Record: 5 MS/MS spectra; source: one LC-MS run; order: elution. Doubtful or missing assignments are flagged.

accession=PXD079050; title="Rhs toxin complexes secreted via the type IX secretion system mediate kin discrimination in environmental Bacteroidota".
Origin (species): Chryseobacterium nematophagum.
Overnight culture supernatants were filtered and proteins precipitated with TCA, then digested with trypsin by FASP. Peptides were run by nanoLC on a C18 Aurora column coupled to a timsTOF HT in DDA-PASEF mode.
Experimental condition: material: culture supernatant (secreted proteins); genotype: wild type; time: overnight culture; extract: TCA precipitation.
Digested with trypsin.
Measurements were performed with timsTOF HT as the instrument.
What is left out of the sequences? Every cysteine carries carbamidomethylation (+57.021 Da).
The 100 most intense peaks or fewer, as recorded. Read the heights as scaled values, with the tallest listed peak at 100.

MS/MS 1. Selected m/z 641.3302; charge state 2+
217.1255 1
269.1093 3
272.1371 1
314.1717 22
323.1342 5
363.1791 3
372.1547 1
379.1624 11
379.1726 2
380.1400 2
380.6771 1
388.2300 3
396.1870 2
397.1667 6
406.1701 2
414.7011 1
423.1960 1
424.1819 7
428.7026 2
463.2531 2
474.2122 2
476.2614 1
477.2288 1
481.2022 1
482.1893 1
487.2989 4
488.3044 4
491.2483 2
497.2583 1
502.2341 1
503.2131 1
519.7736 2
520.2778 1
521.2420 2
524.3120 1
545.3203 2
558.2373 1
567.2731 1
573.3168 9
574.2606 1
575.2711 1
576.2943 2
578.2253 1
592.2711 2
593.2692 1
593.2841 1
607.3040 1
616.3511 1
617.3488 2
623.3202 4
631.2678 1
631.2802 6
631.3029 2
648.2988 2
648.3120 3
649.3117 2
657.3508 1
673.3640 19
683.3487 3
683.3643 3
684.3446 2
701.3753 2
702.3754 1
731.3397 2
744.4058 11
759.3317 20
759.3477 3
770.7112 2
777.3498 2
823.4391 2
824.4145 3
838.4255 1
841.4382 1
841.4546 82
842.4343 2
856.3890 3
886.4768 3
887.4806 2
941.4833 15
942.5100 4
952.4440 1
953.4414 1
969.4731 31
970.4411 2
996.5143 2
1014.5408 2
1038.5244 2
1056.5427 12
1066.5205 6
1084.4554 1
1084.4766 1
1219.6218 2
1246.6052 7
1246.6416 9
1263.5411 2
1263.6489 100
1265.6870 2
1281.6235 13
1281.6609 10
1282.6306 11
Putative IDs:
- QPNTPAGEVVNR, probability 99%
Peak identities: y2-NH3 at 272.1371, b3-NH3 at 323.1342, y3 at 388.2300, b4-H2O at 423.1960, b4-NH3 at 424.1819, y4 at 487.2989, y10-H2O^2+ at 519.7736, y10-H2O^2+ iso1 at 520.2778, b5-NH3 at 521.2420, b6-NH3 at 592.2711, b6-NH3 iso1 at 593.2692, y5 at 616.3511, b7-H2O at 648.3120, b7-H2O iso1 at 649.3117, y6 at 673.3640, y7 at 744.4058, b8-H2O at 777.3498, y8-H2O at 823.4391, y8-NH3 at 824.4145, y8 at 841.4546, y9 at 942.5100, y10-H2O at 1038.5244, y10 at 1056.5427, p at 1281.6609

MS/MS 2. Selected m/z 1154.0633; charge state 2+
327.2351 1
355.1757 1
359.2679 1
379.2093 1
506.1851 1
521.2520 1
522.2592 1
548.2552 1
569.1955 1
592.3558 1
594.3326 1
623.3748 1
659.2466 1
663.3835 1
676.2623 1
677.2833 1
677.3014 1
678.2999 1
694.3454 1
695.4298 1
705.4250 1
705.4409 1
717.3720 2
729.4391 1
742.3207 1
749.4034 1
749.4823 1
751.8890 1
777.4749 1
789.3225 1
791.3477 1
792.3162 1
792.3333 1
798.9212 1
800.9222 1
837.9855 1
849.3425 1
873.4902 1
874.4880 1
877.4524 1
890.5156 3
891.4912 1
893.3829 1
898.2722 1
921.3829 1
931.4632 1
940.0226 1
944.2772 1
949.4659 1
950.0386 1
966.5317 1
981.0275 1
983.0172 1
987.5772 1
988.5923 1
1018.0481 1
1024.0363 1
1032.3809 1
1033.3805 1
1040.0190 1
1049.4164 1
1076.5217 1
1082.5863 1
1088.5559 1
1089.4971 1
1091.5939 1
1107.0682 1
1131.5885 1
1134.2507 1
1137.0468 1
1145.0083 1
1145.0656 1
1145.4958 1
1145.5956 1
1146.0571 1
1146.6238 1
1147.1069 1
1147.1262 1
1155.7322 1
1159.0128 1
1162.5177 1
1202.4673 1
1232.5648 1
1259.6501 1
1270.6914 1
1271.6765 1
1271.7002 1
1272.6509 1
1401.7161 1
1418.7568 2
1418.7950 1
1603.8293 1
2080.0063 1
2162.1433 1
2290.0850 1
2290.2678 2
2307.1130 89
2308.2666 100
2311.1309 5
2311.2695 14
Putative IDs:
- MPFATEDQEIGSGVKPVMQSR, probability 60%
- other, probability 40%
Peak identities: y4 at 521.2520, b5 at 548.2552, b6 at 677.3014, b6 iso1 at 678.2999, y6 at 717.3720, y14-H2O^2+ at 749.4034, b7 at 792.3162, b9-NH3 at 1032.3809, y19^2+ at 1040.0190, b9 at 1049.4164, y20^2+ at 1088.5559, p-H2O^2+ at 1145.0656, b10-NH3 at 1145.4958, y11 at 1145.5956, b10 at 1162.5177, p at 2307.1130
Apparently also in the isolation window: VKVQHIANPPADGSSIAYTLVK [z=2] - y3 at 359.2679, b5 at 592.3558, y5 at 623.3748, b6 at 705.4409, b8 at 890.5156, b9 at 987.5772, b12 at 1270.6914, y14 at 1418.7568, y16 at 1603.8293

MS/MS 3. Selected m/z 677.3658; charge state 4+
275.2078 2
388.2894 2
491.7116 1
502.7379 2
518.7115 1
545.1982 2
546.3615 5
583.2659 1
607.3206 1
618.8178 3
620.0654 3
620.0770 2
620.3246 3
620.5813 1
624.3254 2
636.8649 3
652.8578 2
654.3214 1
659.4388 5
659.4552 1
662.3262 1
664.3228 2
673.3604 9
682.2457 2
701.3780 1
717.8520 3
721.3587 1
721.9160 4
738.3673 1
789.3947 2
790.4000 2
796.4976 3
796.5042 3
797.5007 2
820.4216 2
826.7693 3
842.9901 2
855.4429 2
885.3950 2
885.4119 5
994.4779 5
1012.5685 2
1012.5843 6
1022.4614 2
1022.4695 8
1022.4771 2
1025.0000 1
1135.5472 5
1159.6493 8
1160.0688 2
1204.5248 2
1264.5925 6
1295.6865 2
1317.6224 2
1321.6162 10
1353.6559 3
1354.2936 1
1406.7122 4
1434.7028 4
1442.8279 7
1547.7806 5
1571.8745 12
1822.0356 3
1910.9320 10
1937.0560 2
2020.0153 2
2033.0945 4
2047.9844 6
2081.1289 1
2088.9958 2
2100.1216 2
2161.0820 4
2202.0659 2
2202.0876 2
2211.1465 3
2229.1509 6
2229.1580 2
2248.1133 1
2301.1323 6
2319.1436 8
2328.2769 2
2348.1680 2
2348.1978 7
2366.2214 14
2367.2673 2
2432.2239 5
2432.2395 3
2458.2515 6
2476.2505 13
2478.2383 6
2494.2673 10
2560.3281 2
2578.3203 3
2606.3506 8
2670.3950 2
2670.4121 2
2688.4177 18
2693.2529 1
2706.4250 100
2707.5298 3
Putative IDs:
- VIQHEYDHIEGILFTDHLSALKK, probability 99%
Peak identities: y2 at 275.2078, y3 at 388.2894, b8-H2O^2+ at 502.7379, int HEYD at 545.1982, y5 at 546.3615, b5 at 607.3206, y21^4+ at 624.3254, y11^2+ at 636.8649, y6 at 659.4388, b12^2+ at 717.8520, y13^2+ at 721.9160, y20^3+ at 789.3947, y7 at 796.5042, y7 iso1 at 797.5007, y15^2+ at 842.9901, b7 at 885.4119, a8 at 994.4779, y9 at 1012.5843, b8 at 1022.4695, b9 at 1135.5472, y10 at 1159.6493, b20^2+ at 1160.0688, b10 at 1264.5925, y22-NH3^2+ at 1295.6865, b11 at 1321.6162, a12 at 1406.7122, b12 at 1434.7028, y13 at 1442.8279, b13 at 1547.7806, y14 at 1571.8745, y16 at 1822.0356, b16 at 1910.9320, y17 at 1937.0560, b17 at 2047.9844, y18 at 2100.1216, b18 at 2161.0820, y19-H2O at 2211.1465, y19 at 2229.1580, b19 at 2248.1133, b20-H2O at 2301.1323, b20 at 2319.1436, y20-H2O at 2348.1978, y20 at 2366.2214, b21 at 2432.2239, y21-H2O at 2476.2505, y21 at 2494.2673, b22 at 2560.3281, p at 2706.4250

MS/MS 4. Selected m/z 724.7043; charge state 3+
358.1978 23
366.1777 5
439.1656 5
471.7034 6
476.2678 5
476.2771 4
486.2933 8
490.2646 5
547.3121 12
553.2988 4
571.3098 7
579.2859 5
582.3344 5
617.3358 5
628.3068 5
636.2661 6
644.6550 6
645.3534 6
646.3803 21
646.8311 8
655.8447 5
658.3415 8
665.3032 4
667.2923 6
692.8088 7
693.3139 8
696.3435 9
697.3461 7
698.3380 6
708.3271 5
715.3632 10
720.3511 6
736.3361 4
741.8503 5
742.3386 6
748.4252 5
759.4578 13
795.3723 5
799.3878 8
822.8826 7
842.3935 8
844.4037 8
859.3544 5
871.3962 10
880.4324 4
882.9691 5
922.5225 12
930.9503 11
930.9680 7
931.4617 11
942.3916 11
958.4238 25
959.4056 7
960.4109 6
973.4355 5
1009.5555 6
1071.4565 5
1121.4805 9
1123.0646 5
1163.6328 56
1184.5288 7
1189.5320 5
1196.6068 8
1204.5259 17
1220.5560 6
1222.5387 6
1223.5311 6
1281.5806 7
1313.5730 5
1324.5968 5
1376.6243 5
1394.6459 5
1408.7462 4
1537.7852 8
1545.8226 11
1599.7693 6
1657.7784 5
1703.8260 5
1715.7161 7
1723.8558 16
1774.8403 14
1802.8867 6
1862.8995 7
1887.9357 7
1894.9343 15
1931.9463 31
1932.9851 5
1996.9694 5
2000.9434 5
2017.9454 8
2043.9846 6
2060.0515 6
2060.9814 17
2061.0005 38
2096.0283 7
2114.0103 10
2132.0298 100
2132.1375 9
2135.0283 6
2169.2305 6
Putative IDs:
- TEINLSGFM[Oxidation]PGSYIVAVETK, probability 99%
Peak identities: y4 at 476.2678, y5 at 547.3121, b5-H2O at 553.2988, b5 at 571.3098, y6 at 646.3803, y12-H2O^2+ at 646.8311, y12^2+ at 655.8447, b6 at 658.3415, b7-NH3 at 698.3380, b7 at 715.3632, y7 at 759.4578, b8-H2O at 844.4037, y8 at 922.5225, y9 at 1009.5555, y11 at 1163.6328, y15-CH4SO at 1537.7852

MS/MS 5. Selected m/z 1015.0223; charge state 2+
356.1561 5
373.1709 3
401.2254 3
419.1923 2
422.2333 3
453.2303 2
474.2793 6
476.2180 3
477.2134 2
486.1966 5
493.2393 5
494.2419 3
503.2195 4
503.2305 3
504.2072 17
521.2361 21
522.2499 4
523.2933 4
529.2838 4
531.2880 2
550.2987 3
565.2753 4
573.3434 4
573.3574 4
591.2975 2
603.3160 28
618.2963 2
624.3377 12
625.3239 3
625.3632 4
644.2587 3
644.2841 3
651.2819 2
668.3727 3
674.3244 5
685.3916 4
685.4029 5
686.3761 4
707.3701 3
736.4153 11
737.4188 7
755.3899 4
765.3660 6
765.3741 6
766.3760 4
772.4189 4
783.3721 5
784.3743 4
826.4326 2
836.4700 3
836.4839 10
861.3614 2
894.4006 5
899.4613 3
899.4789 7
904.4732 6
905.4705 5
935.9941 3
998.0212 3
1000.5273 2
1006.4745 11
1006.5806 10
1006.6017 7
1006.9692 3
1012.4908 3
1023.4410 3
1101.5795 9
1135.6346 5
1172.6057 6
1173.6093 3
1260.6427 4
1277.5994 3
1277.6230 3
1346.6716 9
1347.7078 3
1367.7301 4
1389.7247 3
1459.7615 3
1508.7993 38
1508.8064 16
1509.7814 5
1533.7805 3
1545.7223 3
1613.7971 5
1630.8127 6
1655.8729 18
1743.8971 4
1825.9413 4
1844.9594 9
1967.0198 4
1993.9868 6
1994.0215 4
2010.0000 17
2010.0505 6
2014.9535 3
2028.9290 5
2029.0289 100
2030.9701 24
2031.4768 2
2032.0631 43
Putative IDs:
- GTTNFPFEEGIVLTTGFAK, probability 99%
Peak identities: b4-H2O at 356.1561, y4 at 422.2333, a5 at 493.2393, a5 iso1 at 494.2419, b5-H2O at 503.2195, b5-NH3 at 504.2072, b5 at 521.2361, y5 at 523.2933, b6 at 618.2963, y6 at 624.3377, b7 at 765.3660, b7 iso1 at 766.3760, y8 at 836.4839, b8 at 894.4006, y17^2+ at 935.9941, y10 at 1006.6017, b9 at 1023.4410, y11 at 1135.6346, y14 at 1508.7993, y15 at 1655.8729, p at 2029.0289